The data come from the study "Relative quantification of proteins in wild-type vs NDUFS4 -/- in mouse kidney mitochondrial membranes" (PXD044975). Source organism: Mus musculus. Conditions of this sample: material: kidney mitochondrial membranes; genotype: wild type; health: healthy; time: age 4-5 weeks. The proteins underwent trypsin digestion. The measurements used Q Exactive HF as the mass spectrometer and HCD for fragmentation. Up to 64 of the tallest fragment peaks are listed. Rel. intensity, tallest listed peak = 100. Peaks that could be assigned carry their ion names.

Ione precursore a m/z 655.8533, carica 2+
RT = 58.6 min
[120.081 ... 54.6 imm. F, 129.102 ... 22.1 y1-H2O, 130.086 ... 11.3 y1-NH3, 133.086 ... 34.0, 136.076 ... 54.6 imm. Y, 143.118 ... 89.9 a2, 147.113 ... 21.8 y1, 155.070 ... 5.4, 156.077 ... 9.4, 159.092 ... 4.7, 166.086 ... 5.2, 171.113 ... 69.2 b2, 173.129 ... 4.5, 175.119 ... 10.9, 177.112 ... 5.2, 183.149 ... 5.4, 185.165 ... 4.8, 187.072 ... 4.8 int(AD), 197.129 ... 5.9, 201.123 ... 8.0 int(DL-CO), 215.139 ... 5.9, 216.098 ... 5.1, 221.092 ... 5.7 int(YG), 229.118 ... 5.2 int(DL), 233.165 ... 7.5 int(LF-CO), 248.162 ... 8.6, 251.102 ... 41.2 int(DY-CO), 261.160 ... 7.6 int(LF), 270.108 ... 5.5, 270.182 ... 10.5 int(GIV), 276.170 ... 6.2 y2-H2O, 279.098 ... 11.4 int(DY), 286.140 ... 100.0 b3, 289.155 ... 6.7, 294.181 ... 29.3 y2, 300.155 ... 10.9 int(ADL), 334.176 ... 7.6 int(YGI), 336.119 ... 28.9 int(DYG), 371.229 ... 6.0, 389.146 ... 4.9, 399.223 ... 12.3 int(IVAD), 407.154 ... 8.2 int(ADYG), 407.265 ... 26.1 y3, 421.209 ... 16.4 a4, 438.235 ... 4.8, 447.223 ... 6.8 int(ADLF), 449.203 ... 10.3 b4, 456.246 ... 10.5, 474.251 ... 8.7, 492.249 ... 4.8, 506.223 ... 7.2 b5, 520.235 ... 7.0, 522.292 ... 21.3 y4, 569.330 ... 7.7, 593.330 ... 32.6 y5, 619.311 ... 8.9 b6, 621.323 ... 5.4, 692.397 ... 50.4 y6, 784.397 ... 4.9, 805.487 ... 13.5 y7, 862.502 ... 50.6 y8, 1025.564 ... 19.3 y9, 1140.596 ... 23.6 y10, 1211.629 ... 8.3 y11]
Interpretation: VADYGIVADLFK [confident]
Mods: none
Molecular formula: C62H95N13O18
Theoretical neutral mass: 1309.6918 Da
Precursor mass error: +0.2 ppm
Intensity explained: 83%
Protein match: Electron transfer flavoprotein subunit alpha, mitochondrial (Etfa, Q99LC5)
Location: 310-321
Organism: Mus musculus
Precursor neutral mass: 1309.692 Da